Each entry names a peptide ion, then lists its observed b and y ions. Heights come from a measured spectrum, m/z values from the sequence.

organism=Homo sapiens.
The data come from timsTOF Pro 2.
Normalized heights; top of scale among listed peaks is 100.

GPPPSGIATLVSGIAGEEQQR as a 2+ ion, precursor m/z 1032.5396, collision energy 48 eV
    303.1775 30 (y2)
    560.2787 44 (y4)
    606.3246 48 (b7)
    677.3617 19 (b8)
    689.3213 38 (y5)
    746.3428 17 (y6)
    778.4094 69 (b9)
    817.3799 36 (y7)
    891.4935 60 (b10)
    930.4639 45 (y8)
    987.4854 50 (y9)
    990.5619 6 (b11)
    1074.5175 48 (y10)
    1077.5939 52 (b12)
    1134.6154 34 (b13)
    1173.5858 38 (y11)
    1286.6699 34 (y12)
    1318.7366 45 (b15)
    1375.7579 7 (b16)
    1387.7175 100 (y13)

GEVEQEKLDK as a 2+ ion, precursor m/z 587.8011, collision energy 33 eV
    262.1397 61 (y2)
    286.1397 71 (b3)
    375.2238 55 (y3)
    503.3188 66 (y4)
    543.2409 48 (b5)
    632.3614 41 (y5)
    672.2835 34 (b6)
    760.4199 100 (y6)
    889.4625 30 (y7)
    913.4625 72 (b8)
    988.5309 51 (y8)
    1028.4895 53 (b9)

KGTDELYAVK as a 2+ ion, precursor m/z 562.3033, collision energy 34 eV
    246.1812 61 (y2)
    402.1983 33 (b4)
    480.2816 78 (y4)
    593.3657 46 (y5)
    644.3250 29 (b6)
    722.4083 22 (y6)
    807.3883 35 (b7)
    837.4352 40 (y7)
    878.4254 100 (b8)
    938.4829 36 (y8)
    977.4938 34 (b9)
    995.5044 28 (y9)

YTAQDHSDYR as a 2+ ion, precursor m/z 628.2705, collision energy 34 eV
    338.1823 46 (y2)
    579.2409 35 (b5)
    677.3002 51 (y5)
    716.2998 100 (b6)
    918.3588 45 (b8)
    920.3857 57 (y7)
    991.4228 48 (y8)
    1092.4705 35 (y9)

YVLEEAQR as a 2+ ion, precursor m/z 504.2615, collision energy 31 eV
    374.2146 24 (y3)
    503.2572 21 (y4)
    632.2998 22 (y5)
    745.3839 100 (y6)
    844.4523 38 (y7)

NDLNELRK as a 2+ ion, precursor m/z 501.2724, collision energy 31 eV
    230.0771 45 (b2)
    343.1612 86 (b3)
    416.2980 41 (y3)
    545.3406 91 (y4)
    586.2467 69 (b5)
    659.3835 100 (y5)
    772.4676 98 (y6)
    855.4319 61 (b7)
    887.4945 64 (y7)

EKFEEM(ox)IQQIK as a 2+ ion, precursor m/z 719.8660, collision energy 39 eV
    388.2554 86 (y3)
    405.2133 76 (b3)
    516.3140 53 (y4)
    534.2559 61 (b4)
    629.3981 100 (y5)
    663.2985 83 (b5)
    776.4335 60 (y6)
    905.4761 61 (y7)
    923.4179 80 (b7)
    1034.5187 36 (y8)
    1051.4764 58 (b8)
    1179.5350 56 (b9)
    1181.5870 84 (y9)
    1292.6191 63 (b10)

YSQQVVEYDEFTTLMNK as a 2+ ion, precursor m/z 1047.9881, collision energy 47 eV
    261.1557 54 (y2)
    379.1612 31 (b3)
    392.1962 5 (y3)
    505.2803 50 (y4)
    507.2198 75 (b4)
    606.2882 100 (b5)
    606.3279 39 (y5)
    705.3566 38 (b6)
    707.3756 24 (y6)
    834.3992 33 (b7)
    983.4866 27 (y8)
    997.4625 31 (b8)
    1098.5135 82 (y9)
    1112.4895 13 (b9)
    1241.5321 33 (b10)
    1261.5769 18 (y10)
    1388.6005 13 (b11)
    1390.6195 57 (y11)
    1489.6482 31 (b12)
    1489.6879 28 (y12)
    1588.7563 49 (y13)

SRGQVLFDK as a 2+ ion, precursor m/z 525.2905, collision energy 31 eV
    244.1404 46 (b2)
    262.1397 39 (y2)
    409.2082 55 (y3)
    429.2205 48 (b4)
    522.2922 30 (y4)
    528.2889 45 (b5)
    621.3607 44 (y5)
    641.3729 93 (b6)
    788.4413 53 (b7)
    806.4407 45 (y7)
    903.4683 100 (b8)